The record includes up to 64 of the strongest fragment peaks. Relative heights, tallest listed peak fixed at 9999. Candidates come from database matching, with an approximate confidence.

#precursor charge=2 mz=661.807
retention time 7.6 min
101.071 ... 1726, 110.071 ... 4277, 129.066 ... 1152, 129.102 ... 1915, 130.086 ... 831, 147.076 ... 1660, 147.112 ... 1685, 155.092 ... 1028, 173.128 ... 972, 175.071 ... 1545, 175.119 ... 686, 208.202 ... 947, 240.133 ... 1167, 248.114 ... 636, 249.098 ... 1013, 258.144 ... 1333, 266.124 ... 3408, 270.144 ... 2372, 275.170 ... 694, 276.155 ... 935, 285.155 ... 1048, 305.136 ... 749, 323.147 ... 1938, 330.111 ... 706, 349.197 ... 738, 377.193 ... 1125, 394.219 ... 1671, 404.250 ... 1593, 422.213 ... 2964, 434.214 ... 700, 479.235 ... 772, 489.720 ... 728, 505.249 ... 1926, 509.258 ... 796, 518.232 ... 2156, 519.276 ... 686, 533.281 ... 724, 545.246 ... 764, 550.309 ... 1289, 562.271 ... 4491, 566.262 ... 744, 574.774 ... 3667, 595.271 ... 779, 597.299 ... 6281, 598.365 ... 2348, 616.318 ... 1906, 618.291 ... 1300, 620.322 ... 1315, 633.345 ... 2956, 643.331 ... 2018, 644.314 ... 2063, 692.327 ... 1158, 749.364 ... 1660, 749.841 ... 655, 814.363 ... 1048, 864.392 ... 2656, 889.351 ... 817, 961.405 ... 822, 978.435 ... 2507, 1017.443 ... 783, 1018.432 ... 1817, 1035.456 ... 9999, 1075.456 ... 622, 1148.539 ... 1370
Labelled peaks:
129.10,y1-H2O
130.09,y1-NH3
147.08,a2
147.11,y1
175.07,b2
258.14,y2-H2O
270.14,b3-H2O
276.16,y2
285.16,int LGN
404.25,y3
489.72,y8++
518.23,y9++
519.28,y4
566.26,y10-NH3++
574.77,y10++
618.29,y11++
620.32,y5
749.36,y6
864.39,y7
961.41,y8-NH3
978.44,y8
1017.44,y9-H2O
1018.43,y9-NH3
1035.46,y9
1148.54,y10
Peptide candidates:
- SSLGNDETDKEK [99%]
Chemical formula: C52H87N15O25
Theoretical neutral mass: 1321.5998 Da
Share of listed intensity explained: 43%
Bond coverage: 11 of 11
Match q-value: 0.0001
From protein: Protein cordon-bleu (COBL, O75128)
Neutral mass: 1321.599 Da
Order not shown by the fragments: none

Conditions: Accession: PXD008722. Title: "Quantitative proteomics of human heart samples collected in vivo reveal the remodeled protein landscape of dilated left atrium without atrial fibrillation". The sample under study is from Homo sapiens. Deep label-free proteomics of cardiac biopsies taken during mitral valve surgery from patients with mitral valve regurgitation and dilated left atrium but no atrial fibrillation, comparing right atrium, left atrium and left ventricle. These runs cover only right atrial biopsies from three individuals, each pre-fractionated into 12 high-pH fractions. enzyme=trypsin. Mass spectrometer Q Exactive, fragmentation HCD.